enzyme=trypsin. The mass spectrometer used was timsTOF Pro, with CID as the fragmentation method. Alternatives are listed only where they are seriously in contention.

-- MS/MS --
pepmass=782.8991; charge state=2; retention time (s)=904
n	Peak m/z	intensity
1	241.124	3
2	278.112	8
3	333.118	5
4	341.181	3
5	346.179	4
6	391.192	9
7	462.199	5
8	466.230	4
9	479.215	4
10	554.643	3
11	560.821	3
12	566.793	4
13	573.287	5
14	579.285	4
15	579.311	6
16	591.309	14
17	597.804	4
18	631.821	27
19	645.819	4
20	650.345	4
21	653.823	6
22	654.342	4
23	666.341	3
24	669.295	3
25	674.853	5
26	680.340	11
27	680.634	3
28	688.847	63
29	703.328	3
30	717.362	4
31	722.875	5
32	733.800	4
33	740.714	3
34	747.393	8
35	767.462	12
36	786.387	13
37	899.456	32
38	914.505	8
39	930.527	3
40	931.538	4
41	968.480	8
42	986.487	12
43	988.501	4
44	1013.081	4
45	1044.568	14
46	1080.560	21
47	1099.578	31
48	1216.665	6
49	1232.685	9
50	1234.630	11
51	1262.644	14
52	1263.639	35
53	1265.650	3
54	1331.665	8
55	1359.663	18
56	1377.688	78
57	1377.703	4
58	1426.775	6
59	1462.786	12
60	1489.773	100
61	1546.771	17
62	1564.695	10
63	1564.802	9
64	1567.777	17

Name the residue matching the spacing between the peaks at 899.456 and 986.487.
A difference of 87.031 is observed; it matches serine (S), residue mass 87.032.

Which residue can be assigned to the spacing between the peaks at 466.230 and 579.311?
The peaks are 113.081 apart, matching leucine or isoleucine (L/I) with residue mass 113.084.

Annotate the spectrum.
278.112 internal YN, 333.118 b3, 341.181 internal PDK, 466.230 y4, 579.311 y5, 631.821 b11++, 666.341 y6, 680.340 b12-NH3++, 688.847 b12++, 747.393 y13++, 786.387 b7, 899.456 b8, 968.480 b9-H2O, 986.487 b9, 1099.578 b10, 1232.685 y11, 1262.644 b11, 1359.663 b12-NH3, 1489.773 b13, 1564.802 p

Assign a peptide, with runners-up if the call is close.
ANM[Oxidation]PDKIISLYNIG - confident

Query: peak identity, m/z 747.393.
The signal at m/z 747.393 is annotated y13++: the last 13 residues (NMPDKIISLYNIG), charge 2+.

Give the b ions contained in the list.
b3, b7, b8, b9, b10, b11, b12 and b13.